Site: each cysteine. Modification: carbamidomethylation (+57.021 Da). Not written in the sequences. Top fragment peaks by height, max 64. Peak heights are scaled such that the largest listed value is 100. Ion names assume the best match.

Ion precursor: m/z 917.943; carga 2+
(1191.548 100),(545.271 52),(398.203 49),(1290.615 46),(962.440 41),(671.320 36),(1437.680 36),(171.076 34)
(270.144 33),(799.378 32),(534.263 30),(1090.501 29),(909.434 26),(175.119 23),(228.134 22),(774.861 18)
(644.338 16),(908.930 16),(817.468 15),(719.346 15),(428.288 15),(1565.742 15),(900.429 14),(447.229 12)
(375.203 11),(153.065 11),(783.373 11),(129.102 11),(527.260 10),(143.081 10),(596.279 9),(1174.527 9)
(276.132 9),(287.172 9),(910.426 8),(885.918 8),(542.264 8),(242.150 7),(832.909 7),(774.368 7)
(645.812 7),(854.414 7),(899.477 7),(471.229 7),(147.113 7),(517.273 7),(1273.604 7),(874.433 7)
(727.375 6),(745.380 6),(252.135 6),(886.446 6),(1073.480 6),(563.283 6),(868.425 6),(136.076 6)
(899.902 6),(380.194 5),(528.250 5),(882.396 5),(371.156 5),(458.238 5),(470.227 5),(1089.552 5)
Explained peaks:
m/z 175.12: y1 +R
m/z 447.23: y4 +SGQ
m/z 534.26: y5 +S
m/z 671.32: y6 +H
m/z 799.38: y7 +Q
m/z 962.44: y8 +Y
m/z 1090.50: y9 +Q
m/z 1191.55: y10 +T
m/z 596.28: y10^2+
m/z 1290.62: y11 +V
m/z 645.81: y11^2+
m/z 1437.68: y12 +F
m/z 719.35: y12^2+
m/z 1565.74: y13 +Q
m/z 783.37: y13^2+
m/z 832.91: y14^2+ +V
m/z 868.43: y15^2+ +A
m/z 171.08: b2 +(ac)-GA
m/z 270.14: b3 +V
m/z 398.20: b4 +Q
m/z 545.27: b5 +F
m/z 644.34: b6 +V
m/z 745.38: b7 +T
m/z 1073.48: y9-17
m/z 1174.53: y10-17
m/z 774.37: y13-18^2+
m/z 774.86: y13-17^2+
m/z 153.07: b2-18
m/z 252.14: b3-18
m/z 380.19: b4-18
m/z 527.26: b5-18
m/z 727.38: b7-18
m/z 143.08: a2
m/z 242.15: a3
m/z 517.27: a5
m/z 908.93: precursor-18^2+
m/z 909.43: precursor-17^2+
m/z 228.13: internal-VQ
m/z 276.13: internal-QF
m/z 375.20: internal-VQF
m/z 136.08: imm(Y)
Possible sequences:
* (ac)-GAVQFVTQYQHSSGQR [more likely than not]
Precursor neutral mass: 1833.871 Da

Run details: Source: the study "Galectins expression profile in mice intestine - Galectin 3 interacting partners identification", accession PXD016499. This sample is of Mus musculus origin. Cleaved with trypsin. Note that fragmentation was by HCD.